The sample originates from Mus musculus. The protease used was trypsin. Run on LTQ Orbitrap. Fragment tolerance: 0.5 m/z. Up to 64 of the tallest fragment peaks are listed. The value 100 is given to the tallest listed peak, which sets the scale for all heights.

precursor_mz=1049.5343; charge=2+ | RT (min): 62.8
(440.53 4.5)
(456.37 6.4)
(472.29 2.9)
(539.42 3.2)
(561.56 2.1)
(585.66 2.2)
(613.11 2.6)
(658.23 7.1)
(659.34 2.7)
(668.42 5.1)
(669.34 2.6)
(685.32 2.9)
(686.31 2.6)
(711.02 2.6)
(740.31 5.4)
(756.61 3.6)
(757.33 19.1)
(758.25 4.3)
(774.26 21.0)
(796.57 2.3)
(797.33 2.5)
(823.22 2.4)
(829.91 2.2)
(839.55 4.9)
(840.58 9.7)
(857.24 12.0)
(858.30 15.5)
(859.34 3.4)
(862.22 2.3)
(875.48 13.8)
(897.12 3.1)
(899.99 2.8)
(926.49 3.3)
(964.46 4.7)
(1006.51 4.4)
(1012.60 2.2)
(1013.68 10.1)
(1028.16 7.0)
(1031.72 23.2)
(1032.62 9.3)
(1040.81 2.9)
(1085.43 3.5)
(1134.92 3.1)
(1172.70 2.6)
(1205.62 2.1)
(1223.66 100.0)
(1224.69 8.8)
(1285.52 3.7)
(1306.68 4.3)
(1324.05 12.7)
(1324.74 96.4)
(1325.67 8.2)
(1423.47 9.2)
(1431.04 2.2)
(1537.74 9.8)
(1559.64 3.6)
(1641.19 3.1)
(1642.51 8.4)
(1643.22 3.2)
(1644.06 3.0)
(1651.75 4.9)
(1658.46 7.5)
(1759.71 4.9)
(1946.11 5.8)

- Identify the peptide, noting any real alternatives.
  VAEFNNVTPLSEEEVTSVK(+6.02) [0.99]

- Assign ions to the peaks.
  1223.66 = y11, 1324.74 = y12, 774.26 = b7, 757.33 = b7-NH3, 858.30 = b8-NH3, 875.48 = b8, 857.24 = b8-H2O, 1013.68 = y9, 1537.74 = y14, 1423.47 = y13, 1224.69 = y11 iso1, 1325.67 = y12 iso1, 658.23 = b6-NH3, 1946.11 = b18, 668.42 = y6, 1759.71 = b16, 1651.75 = y15, 964.46 = y17++, 440.53 = y4, 758.25 = b7-NH3 iso1, 1306.68 = y12-H2O, 1559.64 = b14, 1085.43 = b10, 859.34 = b8-NH3 iso1, 926.49 = y8, 539.42 = y5, 899.99 = y16++, 659.34 = b6-NH3 iso1, 669.34 = y6 iso1, 1172.70 = b11, 797.33 = y7, 1205.62 = y11-H2O

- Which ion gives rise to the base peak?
  Peak m/z 1223.66 -> y11: the last 11 residues (PLSEEEVTSVK), charge 1+.

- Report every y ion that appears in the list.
  y4, y5, y6, y7, y8, y9, y11, y12, y13, y14, y15, y16 and y17.